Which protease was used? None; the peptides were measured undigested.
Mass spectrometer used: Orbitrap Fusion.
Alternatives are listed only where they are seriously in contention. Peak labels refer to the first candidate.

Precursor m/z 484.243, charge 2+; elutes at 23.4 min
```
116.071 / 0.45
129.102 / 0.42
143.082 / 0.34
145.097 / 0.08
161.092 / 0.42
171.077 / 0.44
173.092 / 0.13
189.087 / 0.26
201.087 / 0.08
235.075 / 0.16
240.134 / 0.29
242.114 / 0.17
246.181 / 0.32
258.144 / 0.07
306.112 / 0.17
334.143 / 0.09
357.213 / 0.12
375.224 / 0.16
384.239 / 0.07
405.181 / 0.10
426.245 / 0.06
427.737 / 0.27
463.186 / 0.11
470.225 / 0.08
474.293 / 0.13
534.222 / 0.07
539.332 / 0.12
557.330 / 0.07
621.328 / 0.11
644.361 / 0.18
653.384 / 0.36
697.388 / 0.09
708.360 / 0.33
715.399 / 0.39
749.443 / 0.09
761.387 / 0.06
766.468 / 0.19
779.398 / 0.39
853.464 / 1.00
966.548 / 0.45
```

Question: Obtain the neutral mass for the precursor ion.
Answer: In daltons, 966.471, from (m/z − 1.00728) × 2.

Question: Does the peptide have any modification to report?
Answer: The answer is yes: oxidation on M5.

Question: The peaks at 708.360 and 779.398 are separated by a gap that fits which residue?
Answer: The observed gap, 71.038, agrees with the residue mass of alanine (A), 71.037.

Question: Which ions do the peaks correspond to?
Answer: y(2) +KV 246.18 | y(3) +E 375.22 | y(4) +V 474.29 | y(5) +M[Oxidation] 621.33 | y(6) +S 708.36 | y(7) +A 779.40 | b(2) +ST 189.09 | y(3)-H2O 357.21 | y(5)-CH4SO 557.33 | y(6)-CH4SO 644.36 | y(7)-CH4SO 715.40 | y(7)-H2O 761.39 | b(2)-H2O 171.08 | b(3)-H2O 242.11 | a(2) 161.09 | internal ASM[Oxidation] 306.11 | internal SM[Oxidation]V 334.14 | internal ASM[Oxidation]V 405.18 | internal SM[Oxidation]VE 463.19

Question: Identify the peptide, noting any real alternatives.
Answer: {"STASM[Oxidation]VEKV": "99%"}